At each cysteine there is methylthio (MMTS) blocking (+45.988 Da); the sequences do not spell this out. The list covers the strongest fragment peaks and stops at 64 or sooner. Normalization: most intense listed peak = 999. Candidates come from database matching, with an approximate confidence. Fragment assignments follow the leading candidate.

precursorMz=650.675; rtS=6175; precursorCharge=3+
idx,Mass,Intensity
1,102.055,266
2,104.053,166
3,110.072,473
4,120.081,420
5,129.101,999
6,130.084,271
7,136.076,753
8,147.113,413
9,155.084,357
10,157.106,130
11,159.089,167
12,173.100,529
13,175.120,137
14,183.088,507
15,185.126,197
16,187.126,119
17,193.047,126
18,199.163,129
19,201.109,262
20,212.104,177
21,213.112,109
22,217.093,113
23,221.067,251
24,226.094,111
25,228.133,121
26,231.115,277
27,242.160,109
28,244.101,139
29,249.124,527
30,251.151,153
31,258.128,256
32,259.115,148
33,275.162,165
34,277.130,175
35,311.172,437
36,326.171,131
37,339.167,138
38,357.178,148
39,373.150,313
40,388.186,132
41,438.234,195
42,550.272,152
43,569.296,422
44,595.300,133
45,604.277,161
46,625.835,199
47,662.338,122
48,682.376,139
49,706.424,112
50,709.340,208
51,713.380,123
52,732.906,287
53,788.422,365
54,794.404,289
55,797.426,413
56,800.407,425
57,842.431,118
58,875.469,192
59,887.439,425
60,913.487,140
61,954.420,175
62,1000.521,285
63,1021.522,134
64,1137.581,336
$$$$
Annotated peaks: 147.113 -> y1 +K, 550.272 -> y5, 800.407 -> y7 +HL, 887.439 -> y8 +S, 1000.521 -> y9 +I, 1137.581 -> y10 +H, 569.296 -> y10^2+, 625.835 -> y11^2+ +I, 682.376 -> y12^2+ +L, 732.906 -> y13^2+ +T, 797.426 -> y14^2+ +E, 875.469 -> y16^2+ +GV, 357.178 -> b4, 129.101 -> y1-H2O, 130.084 -> y1-NH3, 788.422 -> y14-H2O^2+, 339.167 -> b4-H2O, 102.055 -> a1, 228.133 -> int AGV, 104.053 -> M immonium, 110.072 -> H immonium
Sequence: EAGVETLIHISHLNASMK
Assignment confidence: 99%
Modifications: none; Chemical formula: C84H140N24O27S; Backbone bonds with an ion: 11 of 17; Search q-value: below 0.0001; Observed mass: 1949.003 Da; Residues the ladder does not order: E1-A2, G3-V4, H12-L13, N14-M17

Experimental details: Origin (species): Gallus gallus. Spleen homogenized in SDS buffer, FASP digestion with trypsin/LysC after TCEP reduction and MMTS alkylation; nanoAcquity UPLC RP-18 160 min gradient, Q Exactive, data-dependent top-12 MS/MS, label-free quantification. Sample details: strain: specific-pathogen-free White Leghorn; material: spleen; time: 4 days post-infection. Protein digestion was performed with trypsin. Acquired on Q Exactive.